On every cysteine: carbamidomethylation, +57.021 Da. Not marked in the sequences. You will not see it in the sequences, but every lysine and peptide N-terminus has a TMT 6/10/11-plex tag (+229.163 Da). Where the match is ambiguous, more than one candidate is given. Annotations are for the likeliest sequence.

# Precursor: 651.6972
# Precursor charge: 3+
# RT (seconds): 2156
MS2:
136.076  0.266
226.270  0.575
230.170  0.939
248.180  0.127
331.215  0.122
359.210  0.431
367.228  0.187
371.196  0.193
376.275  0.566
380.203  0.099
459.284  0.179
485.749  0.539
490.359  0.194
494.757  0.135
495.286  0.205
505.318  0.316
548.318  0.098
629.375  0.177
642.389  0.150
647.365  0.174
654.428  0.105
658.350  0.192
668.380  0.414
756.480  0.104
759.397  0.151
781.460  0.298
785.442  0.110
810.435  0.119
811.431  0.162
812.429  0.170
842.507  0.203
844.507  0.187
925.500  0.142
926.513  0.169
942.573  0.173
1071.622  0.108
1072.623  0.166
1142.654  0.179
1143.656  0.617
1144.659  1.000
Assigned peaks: 376.275 [y1 +K]; 505.318 [y2 +E]; 668.380 [y3 +Y]; 781.460 [y4 +L]; 367.228 [b1 +H]; 495.286 [b2 +Q]; 658.350 [b3 +Y]; 759.397 [b4 +T]; 380.203 [b4++]; 494.757 [b6++ +QT]; 371.196 [b4-H2O++]; 485.749 [b6-H2O++]; 136.076 [Imm-Y]; 230.170 [tag ion]
Interpretation: HQYTQTAILYEK - confident
Modified residues: only the fixed ones | Molecular formula: C84[13C]8H143N19[15N]2O25 | Calculated monoisotopic mass: 1952.0773 Da | Mass error: -3.9 ppm | Intensity explained: 43% | Backbone bonds with an ion: 9 of 11 | From protein: Breast cancer anti-estrogen resistance protein 3 (BCAR3, O75815) | Measured neutral mass: 1952.070 Da | Stretches of unproven order: Q5-T6, A7-I8

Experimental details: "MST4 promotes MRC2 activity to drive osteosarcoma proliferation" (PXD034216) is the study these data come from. Derived from Homo sapiens. Digestion of the proteins employed trypsin. The fragmentation method was HCD, and the measurements were made on Orbitrap Fusion.